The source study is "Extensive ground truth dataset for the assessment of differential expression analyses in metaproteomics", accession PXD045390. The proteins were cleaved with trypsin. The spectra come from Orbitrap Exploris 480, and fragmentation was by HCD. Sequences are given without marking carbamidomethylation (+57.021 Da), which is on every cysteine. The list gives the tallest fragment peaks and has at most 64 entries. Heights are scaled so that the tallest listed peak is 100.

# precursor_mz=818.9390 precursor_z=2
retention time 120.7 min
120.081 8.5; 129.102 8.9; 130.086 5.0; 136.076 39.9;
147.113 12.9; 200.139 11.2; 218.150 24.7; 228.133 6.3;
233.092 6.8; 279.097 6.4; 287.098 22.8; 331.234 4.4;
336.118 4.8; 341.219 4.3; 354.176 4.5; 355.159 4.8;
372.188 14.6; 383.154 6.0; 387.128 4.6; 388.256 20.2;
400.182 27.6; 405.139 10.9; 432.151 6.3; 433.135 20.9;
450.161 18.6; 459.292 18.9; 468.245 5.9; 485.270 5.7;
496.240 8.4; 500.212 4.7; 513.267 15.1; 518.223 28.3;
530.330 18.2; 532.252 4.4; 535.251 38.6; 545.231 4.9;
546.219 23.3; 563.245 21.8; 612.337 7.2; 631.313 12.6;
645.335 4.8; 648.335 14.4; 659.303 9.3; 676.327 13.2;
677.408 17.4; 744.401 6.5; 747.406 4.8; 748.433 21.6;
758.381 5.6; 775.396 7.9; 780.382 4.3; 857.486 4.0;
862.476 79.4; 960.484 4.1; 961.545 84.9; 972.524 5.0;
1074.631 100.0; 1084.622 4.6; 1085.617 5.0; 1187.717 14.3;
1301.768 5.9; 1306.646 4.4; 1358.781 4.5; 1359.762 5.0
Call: YN(deam)GNILVNAFAAGIAK (98%)
Formula: C75H117N19O22; Calculated mass: 1635.8621 Da; Backbone bonds with an ion: 14 of 15; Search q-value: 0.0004; Observed mass: 1635.863 Da
Assigned peaks:
120.081 8.5 <immonium F>; 129.102 8.9 <y1-H2O>; 130.086 5.0 <y1-NH3>; 136.076 39.9 <immonium Y>;
147.113 12.9 <y1>; 200.139 11.2 <y2-H2O>; 218.150 24.7 <y2>; 228.133 6.3 <internal NI>;
233.092 6.8 <unassigned>; 279.097 6.4 <b2>; 287.098 22.8 <internal N(deam)GN>; 331.234 4.4 <y3>;
336.118 4.8 <b3>; 341.219 4.3 <internal NIL>; 354.176 4.5 <unassigned>; 355.159 4.8 <unassigned>;
372.188 14.6 <unassigned>; 383.154 6.0 <unassigned>; 387.128 4.6 <unassigned>; 388.256 20.2 <y4>;
400.182 27.6 <internal N(deam)GNI>; 405.139 10.9 <unassigned>; 432.151 6.3 <b4-H2O>; 433.135 20.9 <b4-NH3>;
450.161 18.6 <b4>; 459.292 18.9 <y5>; 468.245 5.9 <unassigned>; 485.270 5.7 <unassigned>;
496.240 8.4 <unassigned>; 500.212 4.7 <unassigned>; 513.267 15.1 <unassigned>; 518.223 28.3 <unassigned>;
530.330 18.2 <y6>; 532.252 4.4 <unassigned>; 535.251 38.6 <a5>; 545.231 4.9 <b5-H2O>;
546.219 23.3 <b5-NH3>; 563.245 21.8 <b5>; 612.337 7.2 <unassigned>; 631.313 12.6 <unassigned>;
645.335 4.8 <unassigned>; 648.335 14.4 <a6>; 659.303 9.3 <b6-NH3>; 676.327 13.2 <b6>;
677.408 17.4 <unassigned>; 744.401 6.5 <unassigned>; 747.406 4.8 <a7>; 748.433 21.6 <y8>;
758.381 5.6 <unassigned>; 775.396 7.9 <b7>; 780.382 4.3 <unassigned>; 857.486 4.0 <unassigned>;
862.476 79.4 <y9>; 960.484 4.1 <b9>; 961.545 84.9 <y10>; 972.524 5.0 <unassigned>;
1074.631 100.0 <y11>; 1084.622 4.6 <unassigned>; 1085.617 5.0 <unassigned>; 1187.717 14.3 <y12>;
1301.768 5.9 <y13>; 1306.646 4.4 <b13>; 1358.781 4.5 <y14>; 1359.762 5.0 <unassigned>